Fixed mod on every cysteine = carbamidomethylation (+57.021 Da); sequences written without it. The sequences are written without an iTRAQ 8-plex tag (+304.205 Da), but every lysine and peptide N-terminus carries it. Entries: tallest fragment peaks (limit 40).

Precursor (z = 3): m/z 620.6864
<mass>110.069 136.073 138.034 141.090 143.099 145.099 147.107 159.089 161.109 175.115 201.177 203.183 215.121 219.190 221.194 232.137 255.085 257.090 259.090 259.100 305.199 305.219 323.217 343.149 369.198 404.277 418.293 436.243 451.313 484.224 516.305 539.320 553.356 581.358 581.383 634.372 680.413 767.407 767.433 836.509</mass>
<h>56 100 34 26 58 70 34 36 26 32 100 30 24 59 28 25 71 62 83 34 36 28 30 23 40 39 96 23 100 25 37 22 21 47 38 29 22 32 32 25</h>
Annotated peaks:
175.115	y1
232.137	y2
369.198	y3
484.224	y4
767.407	y7
418.293	b1
581.358	b2
680.413	b3
553.356	a2
110.069	H immonium
136.073	Y immonium
Rank 1: LYVANDLGLIDHGR
Est. probability: 0.90
Modified residues: only the fixed ones | Chemical formula: C76[13C]7H134N23[15N]O24 | Protein match: Aminoacyl-transfer RNA synthetases class-II family profile domain-containing protein (Ahy_B05g076257, A0A444Z2V8) | Protein positions: 469-482 | Taxon: Arachis hypogaea

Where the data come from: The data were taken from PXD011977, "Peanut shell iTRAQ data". Organism(s): Arachis hypogaea. Sample details: run type: fraction series; material: shell; extract: high-pH reversed-phase peptide fraction; itraq channels: mixed treatment conditions. Enzyme used for proteolysis: trypsin. Note that the instrument was TripleTOF 5600.